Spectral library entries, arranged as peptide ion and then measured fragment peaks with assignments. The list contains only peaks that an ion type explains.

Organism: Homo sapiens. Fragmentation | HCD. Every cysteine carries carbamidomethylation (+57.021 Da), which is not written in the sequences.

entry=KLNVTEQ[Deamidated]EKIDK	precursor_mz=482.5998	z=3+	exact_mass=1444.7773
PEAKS
101.108:0.067 a1
102.055:0.306 immonium E
129.102:1.000 y1-H2O
130.086:0.228 y1-NH3
147.113:0.395 y1
173.128:0.228 internal VT-CO
186.124:0.183 internal NV-CO
201.124:0.084 internal VT
203.103:0.054 internal TE-CO
214.119:0.067 internal NV
228.134:0.151 internal LN
231.097:0.071 internal TE
269.671:0.057 b5-H2O++
307.679:0.098 y5-H2O++
316.686:0.059 y5++
356.229:0.061 b3
372.202:0.069 y6-H2O++
375.224:0.110 y3
436.724:0.055 y7-H2O++
438.275:0.066 b4-NH3
455.298:0.150 b4
476.598:0.100 precursor-H2O+++
476.925:0.589 precursor-NH3+++
496.252:0.098 y8++
503.318:0.094 y4
538.335:0.080 b5-H2O
556.348:0.061 b5
602.806:0.175 y10++
659.348:0.241 y11++
685.393:0.174 b6
761.401:0.164 y6
814.427:0.073 b7
890.446:0.154 y7
943.475:0.058 b8
991.496:0.213 y8
Est. probability: 99%